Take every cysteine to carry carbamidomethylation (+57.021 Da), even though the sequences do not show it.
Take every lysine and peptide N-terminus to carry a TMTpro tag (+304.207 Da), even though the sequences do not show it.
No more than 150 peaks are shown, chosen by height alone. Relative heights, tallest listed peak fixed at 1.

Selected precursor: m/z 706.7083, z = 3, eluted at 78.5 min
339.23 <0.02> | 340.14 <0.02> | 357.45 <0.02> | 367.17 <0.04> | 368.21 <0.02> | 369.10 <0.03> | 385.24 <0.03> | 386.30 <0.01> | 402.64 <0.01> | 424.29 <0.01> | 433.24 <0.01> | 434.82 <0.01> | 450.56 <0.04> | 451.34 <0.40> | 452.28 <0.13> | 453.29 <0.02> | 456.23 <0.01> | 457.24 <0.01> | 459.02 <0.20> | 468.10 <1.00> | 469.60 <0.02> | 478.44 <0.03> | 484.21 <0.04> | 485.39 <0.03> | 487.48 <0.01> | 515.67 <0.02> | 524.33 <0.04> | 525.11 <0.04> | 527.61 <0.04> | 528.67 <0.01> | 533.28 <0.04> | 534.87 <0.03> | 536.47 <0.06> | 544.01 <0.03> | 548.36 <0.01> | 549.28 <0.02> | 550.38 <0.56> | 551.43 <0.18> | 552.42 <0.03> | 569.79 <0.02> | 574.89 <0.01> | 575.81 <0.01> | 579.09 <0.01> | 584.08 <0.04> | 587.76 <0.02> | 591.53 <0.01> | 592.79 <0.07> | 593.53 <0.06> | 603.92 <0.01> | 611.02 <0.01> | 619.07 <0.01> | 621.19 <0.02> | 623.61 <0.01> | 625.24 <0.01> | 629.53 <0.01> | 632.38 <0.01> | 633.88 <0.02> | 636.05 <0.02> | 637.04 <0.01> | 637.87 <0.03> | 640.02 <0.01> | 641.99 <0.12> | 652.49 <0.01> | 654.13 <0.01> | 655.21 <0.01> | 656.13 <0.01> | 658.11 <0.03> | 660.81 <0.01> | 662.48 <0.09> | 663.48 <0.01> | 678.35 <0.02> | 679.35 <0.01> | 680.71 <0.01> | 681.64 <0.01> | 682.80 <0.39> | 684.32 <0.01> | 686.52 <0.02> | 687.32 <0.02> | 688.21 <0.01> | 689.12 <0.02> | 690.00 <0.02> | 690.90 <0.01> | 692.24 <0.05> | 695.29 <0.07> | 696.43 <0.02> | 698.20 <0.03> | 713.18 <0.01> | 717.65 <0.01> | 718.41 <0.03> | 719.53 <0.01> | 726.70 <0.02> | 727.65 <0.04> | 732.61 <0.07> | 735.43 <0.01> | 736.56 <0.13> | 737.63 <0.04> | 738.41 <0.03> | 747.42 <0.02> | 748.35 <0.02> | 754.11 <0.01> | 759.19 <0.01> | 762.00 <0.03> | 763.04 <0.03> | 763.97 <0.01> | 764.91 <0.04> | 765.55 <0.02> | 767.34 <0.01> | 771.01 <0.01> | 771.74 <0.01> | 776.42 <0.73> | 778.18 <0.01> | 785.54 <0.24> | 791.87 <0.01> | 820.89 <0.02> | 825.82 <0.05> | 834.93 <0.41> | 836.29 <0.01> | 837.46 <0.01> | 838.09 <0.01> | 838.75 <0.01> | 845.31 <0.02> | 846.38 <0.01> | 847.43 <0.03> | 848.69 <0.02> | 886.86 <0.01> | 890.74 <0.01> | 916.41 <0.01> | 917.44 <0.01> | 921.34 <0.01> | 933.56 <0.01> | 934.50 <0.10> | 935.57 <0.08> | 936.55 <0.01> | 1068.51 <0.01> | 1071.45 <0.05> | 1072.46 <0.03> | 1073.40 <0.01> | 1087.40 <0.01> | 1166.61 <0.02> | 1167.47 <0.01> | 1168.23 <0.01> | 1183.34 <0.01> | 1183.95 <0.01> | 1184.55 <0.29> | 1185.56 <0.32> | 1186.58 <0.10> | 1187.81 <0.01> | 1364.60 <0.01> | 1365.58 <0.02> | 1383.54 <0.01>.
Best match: QGTSS(+79.97)PELPTWVK (high) / QGTS(+79.97)SPELPTWVK (very low)
Elemental formula: C80[13C]14H151N18[15N]4O30P | Monoisotopic mass: 2117.1055 Da | Taxon: Mus musculus | Stretches of unproven order: Q1-S4, S5-E7, P9-T10
Annotated peaks, assuming the first:
468.10  y5^2
550.38  y2
451.34  y1
682.80  b10-18^2
1184.55  b8
785.54  b12-98^2
551.43  y2 isotope
452.28  y1 isotope
736.56  y3
934.50  y5
1071.45  b7
737.63  y3 isotope
524.33  y6^2
718.41  y3-18
1072.46  b7 isotope
678.35  b4
747.42  b5-98
679.35  b4 isotope
719.53  y3-18 isotope

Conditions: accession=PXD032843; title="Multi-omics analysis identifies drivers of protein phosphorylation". Species: Mus musculus. Sample details: strain: Collaborative Cross strains (mixed in multiplex); material: kidney; treatment: fasted 6 hours; extract: Fe-NTA phosphopeptide enrichment; multiplexed samples: male and female mice of 58 Collaborative Cross strains plus pooled reference. Peptides were generated by digestion with trypsin. Tandem mass spectra were obtained by CID. MS2 resolution: low (0.5 m/z tolerance).